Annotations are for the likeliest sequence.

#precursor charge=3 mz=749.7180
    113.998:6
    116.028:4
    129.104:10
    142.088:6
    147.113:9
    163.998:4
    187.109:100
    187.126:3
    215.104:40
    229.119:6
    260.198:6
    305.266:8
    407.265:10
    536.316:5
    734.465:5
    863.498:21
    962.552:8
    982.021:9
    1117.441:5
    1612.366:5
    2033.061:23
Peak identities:
  147.11 y1
  260.20 y2
  407.27 y3
  536.32 y4
  863.50 y7
  962.55 y8
  2033.06 y18
  215.10 b2
  129.10 y1-H2O
  187.11 a2
  229.12 int(VE)
Potential peptides:
* DVAGADEEKQELVEVVEFLK (90%)
PTMs: none
Molecular formula: C99H159N23O36
Bonds covered: 7 of 19
From protein: ATP-dependent zinc metalloprotease FtsH (ftsH, P37476)
Protein positions: 162-181
Measured neutral mass: 2246.132 Da

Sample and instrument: Sample species: Bacillus subtilis subsp. subtilis str. 168. Experimental condition: strain: 168. Peptides were generated by digestion with trypsin. The spectra were recorded on Q Exactive.